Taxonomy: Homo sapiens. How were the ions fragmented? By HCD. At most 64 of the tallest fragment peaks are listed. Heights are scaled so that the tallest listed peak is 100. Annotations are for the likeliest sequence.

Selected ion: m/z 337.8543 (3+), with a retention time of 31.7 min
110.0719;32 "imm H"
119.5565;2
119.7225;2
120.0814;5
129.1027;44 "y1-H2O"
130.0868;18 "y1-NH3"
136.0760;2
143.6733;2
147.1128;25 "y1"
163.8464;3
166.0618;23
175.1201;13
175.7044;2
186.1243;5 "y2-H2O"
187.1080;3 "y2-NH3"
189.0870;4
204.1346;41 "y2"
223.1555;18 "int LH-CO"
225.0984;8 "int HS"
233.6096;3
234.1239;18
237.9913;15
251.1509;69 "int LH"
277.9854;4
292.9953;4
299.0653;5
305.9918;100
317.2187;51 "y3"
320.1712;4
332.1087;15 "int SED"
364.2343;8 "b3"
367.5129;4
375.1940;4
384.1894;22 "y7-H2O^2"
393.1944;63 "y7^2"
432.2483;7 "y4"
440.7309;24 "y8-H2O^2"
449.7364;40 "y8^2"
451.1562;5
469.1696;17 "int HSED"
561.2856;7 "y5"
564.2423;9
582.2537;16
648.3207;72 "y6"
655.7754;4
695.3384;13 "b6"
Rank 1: ILHSEDLGK - 99%
Calculated monoisotopic mass: 1010.5397 Da
Explained intensity: 70%
Backbone bonds with an ion: 8 of 8
Source protein: SUMO-activating enzyme subunit 2 (UBA2, Q9UBT2)
Position in protein: 532-540
Precursor neutral mass: 1010.541 Da